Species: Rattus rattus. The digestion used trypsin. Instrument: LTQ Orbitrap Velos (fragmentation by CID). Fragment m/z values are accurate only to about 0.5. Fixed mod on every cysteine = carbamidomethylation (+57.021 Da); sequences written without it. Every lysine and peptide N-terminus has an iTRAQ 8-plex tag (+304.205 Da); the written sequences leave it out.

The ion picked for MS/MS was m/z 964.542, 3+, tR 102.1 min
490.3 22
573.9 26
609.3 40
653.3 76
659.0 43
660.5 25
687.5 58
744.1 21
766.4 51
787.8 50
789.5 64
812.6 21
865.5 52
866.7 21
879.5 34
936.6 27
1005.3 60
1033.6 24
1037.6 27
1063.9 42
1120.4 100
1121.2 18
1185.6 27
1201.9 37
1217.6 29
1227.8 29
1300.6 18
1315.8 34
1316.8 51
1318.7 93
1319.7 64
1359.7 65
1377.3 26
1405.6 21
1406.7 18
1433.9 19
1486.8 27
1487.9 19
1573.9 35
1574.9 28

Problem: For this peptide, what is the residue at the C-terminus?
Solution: Arginine, written R.

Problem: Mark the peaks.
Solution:
mz,ion
490.3,y4
653.3,y5
766.4,y6
865.5,y7
936.6,y8
1037.6,y9
1318.7,y12
1405.6,y13
660.5,b3
789.5,b4
1033.6,b6
573.9,b7^2+
1217.6,b8
1316.8,b9
659.0,b9^2+
687.5,b10^2+
1486.8,b11
744.1,b11^2+
1573.9,b12
787.8,b12^2+
1063.9,b18^2+
1120.4,b19^2+
1201.9,b20^2+
1315.8,b22^2+
1359.7,b23^2+
1005.3,b17-H2O^2+
866.7,y7 iso1
1319.7,y12 iso1
1406.7,y13 iso1
1487.9,b11 iso1
1574.9,b12 iso1

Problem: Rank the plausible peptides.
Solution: ELLEPM[+15.9949]LAVGLSPALTAVLYDLSR (near certain, 99%)

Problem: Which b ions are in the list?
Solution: b3, b4, b6, b7, b8, b9, b10, b11, b12, b18, b19, b20, b22 and b23.

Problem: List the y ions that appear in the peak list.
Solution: y4, y5, y6, y7, y8, y9, y12 and y13.

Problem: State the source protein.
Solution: Serine/threonine-protein kinase mTOR (Mtor, P42346, Rattus norvegicus), residues 503 to 526.